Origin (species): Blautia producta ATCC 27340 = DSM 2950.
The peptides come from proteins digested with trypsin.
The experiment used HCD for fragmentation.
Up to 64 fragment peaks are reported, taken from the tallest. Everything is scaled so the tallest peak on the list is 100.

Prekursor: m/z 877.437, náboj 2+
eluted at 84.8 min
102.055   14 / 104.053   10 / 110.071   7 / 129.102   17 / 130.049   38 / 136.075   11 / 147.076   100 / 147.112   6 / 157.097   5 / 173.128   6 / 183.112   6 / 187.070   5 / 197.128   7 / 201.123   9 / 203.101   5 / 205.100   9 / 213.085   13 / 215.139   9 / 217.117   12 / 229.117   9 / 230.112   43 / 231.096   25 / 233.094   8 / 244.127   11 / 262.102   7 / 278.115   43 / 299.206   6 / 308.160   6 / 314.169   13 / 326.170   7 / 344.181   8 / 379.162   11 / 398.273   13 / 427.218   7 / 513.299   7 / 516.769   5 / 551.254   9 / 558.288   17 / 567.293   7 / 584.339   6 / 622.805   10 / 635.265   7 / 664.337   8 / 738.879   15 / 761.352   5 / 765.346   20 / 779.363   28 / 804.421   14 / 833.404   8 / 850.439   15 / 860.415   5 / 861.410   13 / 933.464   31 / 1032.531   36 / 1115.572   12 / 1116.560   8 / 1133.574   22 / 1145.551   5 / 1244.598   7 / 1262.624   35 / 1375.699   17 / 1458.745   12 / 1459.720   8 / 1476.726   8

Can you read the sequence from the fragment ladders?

The precursor has m/z 877.437 and charge 2+, which gives a neutral mass of 1752.859 Da.

Stepping through the y ions from the C-terminus, beginning from water plus a proton (19.018):
y1 147.076: +128.058 = Q
y2 278.115: +131.039 = M
y3 379.162: +101.047 = T
Step from the last y ion to MH+: 1374.70 = a gap of unknown composition

b-ion series, N-terminus onward, starting at 1.007 (a proton):
b(n) 299.206: +298.199 = a gap of unknown composition
b(n) 398.273: +99.067 = V
b(n) 513.299: +115.026 = D
b(n) 584.339: +71.040 = A
b(n) 804.421: +220.082 = a gap that could be G + Y
b(n) 933.464: +129.043 = E
b(n) 1032.531: +99.067 = V
b(n) 1133.574: +101.043 = T
b(n) 1262.624: +129.050 = E
b(n) 1375.699: +113.075 = L/I
Subtract the last b ion from the whole peptide (MH+, less water): 360.16 = a gap of unknown composition

Result: <298.199>VDA<220.082>EVTELTMQ, incomplete where a mass is shown. L = Leu or Ile.

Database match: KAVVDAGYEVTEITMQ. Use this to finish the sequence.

298.199 = KAV (calculated 298.200)
220.082 = GY (calculated 220.085)
Total: 1752.860 Da calculated, 1752.859 Da from the precursor.

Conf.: firm
Annotation: {"y1": 147.076, "y2": 278.115, "y3": 379.162, "b3": 299.206, "b4": 398.273, "b5": 513.299, "b6": 584.339, "b8": 804.421, "b9": 933.464, "b10": 1032.531, "b10^2": 516.769, "b11": 1133.574, "b11^2": 567.293, "b12": 1262.624, "b13": 1375.699, "b14^2": 738.879, "y1-17": 130.049, "b2-17": 183.112, "b11-18": 1115.572, "b11-17": 1116.560, "b11-18^2": 558.288, "b12-18": 1244.598, "b12-18^2": 622.805, "b14-18": 1458.745, "b14-17": 1459.720, "int VT-28": 173.128, "int DA": 187.070, "int IT-18": 197.128, "int VT": 201.123, "int TE-28": 203.101, "int TM-28": 205.100, "int TE-18": 213.085, "int IT": 215.139, "int EV": 229.117, "int TE": 231.096, "int TM": 233.094, "int VVD": 314.169, "int TEI-18": 326.170, "int TEI": 344.181, "imm E": 102.055, "imm M": 104.053, "imm Y": 136.075}